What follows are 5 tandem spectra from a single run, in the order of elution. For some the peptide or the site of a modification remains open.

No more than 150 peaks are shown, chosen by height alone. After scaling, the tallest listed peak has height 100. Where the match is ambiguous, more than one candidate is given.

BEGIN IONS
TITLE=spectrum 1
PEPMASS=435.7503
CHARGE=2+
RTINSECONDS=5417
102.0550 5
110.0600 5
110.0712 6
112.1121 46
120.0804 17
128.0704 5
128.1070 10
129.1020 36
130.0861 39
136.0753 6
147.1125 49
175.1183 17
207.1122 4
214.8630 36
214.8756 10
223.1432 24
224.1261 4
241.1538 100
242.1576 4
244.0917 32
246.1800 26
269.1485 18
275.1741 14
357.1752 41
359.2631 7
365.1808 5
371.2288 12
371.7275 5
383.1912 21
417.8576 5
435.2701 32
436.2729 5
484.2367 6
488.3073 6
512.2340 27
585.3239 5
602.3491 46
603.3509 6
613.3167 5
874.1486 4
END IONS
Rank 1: [Delta:H(2)C(2)]-EINEIVK, 65% / [Delta:H(2)C(2)]-ELNELVK, 25%
Precursor neutral mass: 869.486 Da
Fragment assignments under the best match: [(102.0550, "imm. E"), (128.0704, "a1"), (129.1020, "y1-H2O"), (130.0861, "y1-NH3"), (147.1125, "y1"), (241.1538, "a2"), (242.1576, "a2 M+1"), (244.0917, "internal-NE"), (246.1800, "y2"), (269.1485, "b2"), (357.1752, "internal-INE"), (359.2631, "y3"), (365.1808, "b3-H2O"), (383.1912, "b3"), (484.2367, "a4"), (488.3073, "y4"), (512.2340, "b4"), (585.3239, "y5-NH3"), (602.3491, "y5"), (603.3509, "y5 M+1")]

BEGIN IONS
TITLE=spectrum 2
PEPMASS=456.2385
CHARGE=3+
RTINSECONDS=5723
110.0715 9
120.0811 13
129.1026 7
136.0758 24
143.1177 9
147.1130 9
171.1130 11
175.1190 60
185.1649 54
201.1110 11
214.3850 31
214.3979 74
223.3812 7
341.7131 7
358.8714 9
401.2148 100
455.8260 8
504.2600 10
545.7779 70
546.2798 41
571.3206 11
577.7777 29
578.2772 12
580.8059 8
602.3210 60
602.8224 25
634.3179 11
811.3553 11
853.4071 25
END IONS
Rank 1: VIM[Oxidation]ITAEGIPER with a sodium ion in place of a proton (+21.982 Da) (unlocalised), 90%
Precursor neutral mass: 1365.694 Da
Fragment assignments: [(143.1177, "internal-GI-CO"), (171.1130, "internal-GI"), (175.1190, "y1"), (185.1649, "a2"), (201.1110, "y3^2"), (401.2148, "y3"), (504.2600, "y9^2"), (545.7779, "y10-CH4SO^2"), (546.2798, "y10-CH4SO^2 M+1"), (571.3206, "y5"), (577.7777, "y10^2"), (578.2772, "y10^2 M+1"), (602.3210, "y11-CH4SO^2"), (602.8224, "y11-CH4SO^2 M+1"), (634.3179, "y11^2"), (853.4071, "b8")]

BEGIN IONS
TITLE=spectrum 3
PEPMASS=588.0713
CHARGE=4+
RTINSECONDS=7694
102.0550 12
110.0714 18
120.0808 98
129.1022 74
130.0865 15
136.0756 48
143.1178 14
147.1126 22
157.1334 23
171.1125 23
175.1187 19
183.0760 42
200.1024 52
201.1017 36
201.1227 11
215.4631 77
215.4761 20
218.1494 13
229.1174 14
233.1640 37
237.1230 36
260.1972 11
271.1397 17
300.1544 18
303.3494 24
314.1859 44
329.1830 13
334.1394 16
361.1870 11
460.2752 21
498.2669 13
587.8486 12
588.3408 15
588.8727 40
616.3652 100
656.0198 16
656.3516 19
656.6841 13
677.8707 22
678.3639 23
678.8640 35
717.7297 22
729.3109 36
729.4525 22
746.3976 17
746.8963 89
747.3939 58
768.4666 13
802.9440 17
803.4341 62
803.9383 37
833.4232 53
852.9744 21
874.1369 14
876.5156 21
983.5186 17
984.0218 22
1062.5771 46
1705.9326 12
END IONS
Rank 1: AQAIFNVLHGC[Carbamidomethyl]VN[Deamidated]RPGGVLLGR, 70% / AQAIFN[Deamidated]VLHGC[Carbamidomethyl]VNRPGGVLLGR, 5%
Precursor neutral mass: 2348.256 Da
Fragment assignments under the best match: [(110.0714, "imm. H"), (120.0808, "imm. F"), (175.1187, "y1"), (183.0760, "b2-NH3"), (200.1024, "b2"), (271.1397, "b3"), (361.1870, "internal-FNV"), (498.2669, "y14^3"), (656.0198, "y18^3"), (656.3516, "y18^3 M+1"), (656.6841, "y18^3 M+2"), (678.3639, "y13^2"), (678.8640, "y13^2 M+1"), (746.8963, "y14^2"), (747.3939, "y14^2 M+1"), (768.4666, "y8"), (803.4341, "y15^2"), (803.9383, "y15^2 M+1"), (852.9744, "y16^2"), (983.5186, "y18^2"), (984.0218, "y18^2 M+1")]

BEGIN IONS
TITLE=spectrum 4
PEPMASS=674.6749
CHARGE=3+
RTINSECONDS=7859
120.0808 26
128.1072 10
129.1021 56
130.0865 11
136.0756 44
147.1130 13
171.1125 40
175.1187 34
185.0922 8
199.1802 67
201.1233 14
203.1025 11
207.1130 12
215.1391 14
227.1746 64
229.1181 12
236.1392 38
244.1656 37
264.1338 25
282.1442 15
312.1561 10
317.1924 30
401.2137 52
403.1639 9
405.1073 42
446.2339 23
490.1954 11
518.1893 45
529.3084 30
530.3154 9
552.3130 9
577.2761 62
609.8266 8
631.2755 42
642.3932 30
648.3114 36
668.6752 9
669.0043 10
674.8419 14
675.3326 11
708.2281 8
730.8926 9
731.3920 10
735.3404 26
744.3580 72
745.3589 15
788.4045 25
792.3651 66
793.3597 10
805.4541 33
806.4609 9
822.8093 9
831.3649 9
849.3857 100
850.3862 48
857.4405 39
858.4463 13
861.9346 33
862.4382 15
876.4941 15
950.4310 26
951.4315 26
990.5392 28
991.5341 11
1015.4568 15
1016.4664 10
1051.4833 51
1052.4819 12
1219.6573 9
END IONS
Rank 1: ILIC[Carbamidomethyl]EDIITTGGSAMEAAR isolated at M+1, 99%
PTMs: carbamidomethylation on C4 | Matched intensity: 54% | Precursor neutral mass: 2021.003 Da (M+1 peak) | Order taken from the database: I3-D6
Fragment assignments: [(175.1187, "y1"), (185.0922, "internal-TT-H2O"), (199.1802, "a2"), (201.1233, "internal-DI-CO"), (203.1025, "internal-TT"), (215.1391, "internal-IT"), (227.1746, "b2"), (229.1181, "internal-DI"), (317.1924, "y3"), (403.1639, "internal-IC[Carbamidomethyl]E"), (405.1073, "internal-C[Carbamidomethyl]ED"), (446.2339, "y4"), (518.1893, "internal-IC[Carbamidomethyl]ED"), (577.2761, "y5"), (648.3114, "y6"), (735.3404, "y7"), (744.3580, "b6"), (745.3589, "b6 M+1"), (792.3651, "y8"), (849.3857, "y9"), (850.3862, "y9 M+1"), (857.4405, "b7"), (858.4463, "b7 M+1"), (950.4310, "y10"), (951.4315, "y10 M+1"), (1051.4833, "y11"), (1052.4819, "y11 M+1")]

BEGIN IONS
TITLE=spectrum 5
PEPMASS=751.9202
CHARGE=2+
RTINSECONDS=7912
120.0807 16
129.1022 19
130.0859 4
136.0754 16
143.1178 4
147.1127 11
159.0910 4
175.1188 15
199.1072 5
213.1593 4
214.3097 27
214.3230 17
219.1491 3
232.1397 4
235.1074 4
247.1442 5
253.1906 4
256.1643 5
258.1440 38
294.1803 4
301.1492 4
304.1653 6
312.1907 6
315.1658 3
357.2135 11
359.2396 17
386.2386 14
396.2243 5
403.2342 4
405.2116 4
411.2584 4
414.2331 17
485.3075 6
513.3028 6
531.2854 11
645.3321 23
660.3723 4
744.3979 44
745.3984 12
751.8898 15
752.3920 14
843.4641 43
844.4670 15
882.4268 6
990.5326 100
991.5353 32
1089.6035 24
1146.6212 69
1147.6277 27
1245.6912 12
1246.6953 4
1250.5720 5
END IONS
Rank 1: SGIVGVFVVD[Methyl]GNVAR, 85%
PTMs: methylation on D10 | Matched intensity: 73% | Precursor neutral mass: 1501.826 Da | Order taken from the database: S1-I3, D10-A14
Fragment assignments: [(120.0807, "imm. F"), (175.1188, "y1"), (213.1593, "internal-IV"), (219.1491, "internal-VF-CO"), (247.1442, "internal-VF"), (256.1643, "internal-VGV"), (258.1440, "b3"), (304.1653, "internal-GVF"), (357.2135, "b4"), (386.2386, "a5"), (396.2243, "b5-H2O"), (403.2342, "internal-VGVF"), (414.2331, "b5"), (485.3075, "a6"), (513.3028, "b6"), (645.3321, "y6"), (660.3723, "b7"), (744.3979, "y7"), (745.3984, "y7 M+1"), (843.4641, "y8"), (844.4670, "y8 M+1"), (990.5326, "y9"), (991.5353, "y9 M+1"), (1089.6035, "y10"), (1146.6212, "y11"), (1147.6277, "y11 M+1"), (1245.6912, "y12"), (1246.6953, "y12 M+1")]

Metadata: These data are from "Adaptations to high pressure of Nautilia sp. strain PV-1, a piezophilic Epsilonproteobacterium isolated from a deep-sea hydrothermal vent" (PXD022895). Organism of origin: Nautilia sp. PV-1. The study examines how hydrostatic pressure affects protein expression in a piezophilic, thermophilic, chemolithoautotrophic deep-sea vent bacterium. Cells were grown in a high-pressure continuous culture at high pressure (20 MPa) and low pressure, and in low-pressure batch culture, and compared by label-free spectral-counting proteomics with two biological and two technical replicates. Sample details: strain: PV-1; material: cells; genome: NZ_CP026530. Digest: trypsin. MS/MS acquired on Q Exactive HF.